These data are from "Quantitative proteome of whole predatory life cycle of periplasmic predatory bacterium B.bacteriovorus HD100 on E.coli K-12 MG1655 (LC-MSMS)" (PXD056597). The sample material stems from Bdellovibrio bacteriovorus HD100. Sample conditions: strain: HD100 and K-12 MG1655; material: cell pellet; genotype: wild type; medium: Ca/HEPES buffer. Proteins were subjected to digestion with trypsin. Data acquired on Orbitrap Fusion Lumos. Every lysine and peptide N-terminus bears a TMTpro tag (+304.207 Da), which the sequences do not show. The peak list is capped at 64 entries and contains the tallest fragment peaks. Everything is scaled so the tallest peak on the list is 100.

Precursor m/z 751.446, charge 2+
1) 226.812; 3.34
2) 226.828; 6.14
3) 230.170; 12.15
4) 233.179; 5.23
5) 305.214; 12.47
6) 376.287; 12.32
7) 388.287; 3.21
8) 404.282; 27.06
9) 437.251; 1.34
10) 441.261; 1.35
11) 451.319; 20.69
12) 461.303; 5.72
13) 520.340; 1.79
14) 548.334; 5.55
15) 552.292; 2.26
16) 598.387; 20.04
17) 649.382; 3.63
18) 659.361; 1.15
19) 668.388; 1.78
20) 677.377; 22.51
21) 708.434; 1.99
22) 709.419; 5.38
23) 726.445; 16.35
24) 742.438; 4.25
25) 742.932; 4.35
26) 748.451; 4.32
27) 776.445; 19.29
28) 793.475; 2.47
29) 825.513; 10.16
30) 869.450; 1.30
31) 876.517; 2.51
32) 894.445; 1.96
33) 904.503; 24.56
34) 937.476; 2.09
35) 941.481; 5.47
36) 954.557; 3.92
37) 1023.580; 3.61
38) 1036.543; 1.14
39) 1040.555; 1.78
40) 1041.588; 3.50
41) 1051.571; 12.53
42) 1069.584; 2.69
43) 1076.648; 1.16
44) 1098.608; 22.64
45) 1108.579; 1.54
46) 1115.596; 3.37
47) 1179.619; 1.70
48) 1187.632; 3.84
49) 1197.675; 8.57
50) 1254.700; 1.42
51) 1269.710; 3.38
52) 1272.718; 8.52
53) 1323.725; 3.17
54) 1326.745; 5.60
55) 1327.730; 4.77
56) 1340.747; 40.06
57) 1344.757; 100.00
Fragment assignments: 404.282 = b1, 904.503 = b6, 1098.608 = y7, 677.377 = b4, 451.319 = y1, 598.387 = y2, 776.445 = b5, 726.445 = y3, 1051.571 = b7, 305.214 = tag ion, 376.287 = a1, 825.513 = y4, 461.303 = b2, 548.334 = b3, 709.419 = y3-NH3, 742.932 = prec-NH3²⁺, 748.451 = a5, 742.438 = prec-H2O²⁺, 954.557 = y5, 649.382 = a4, 1023.580 = y6-H2O, 1041.588 = y6, 708.434 = y3-H2O, 520.340 = a3, 659.361 = b4-H2O
Call: VGSEVQFK
Match probability: 0.99
Other candidates: nothing close
PTMs: only the fixed ones
Elemental formula: C56[13C]14H114N12[15N]4O19
Calculated mass: 1500.8797 Da
Bond coverage: 7 of 7
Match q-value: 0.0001
Precursor neutral mass: 1500.877 Da
Order taken from the database: none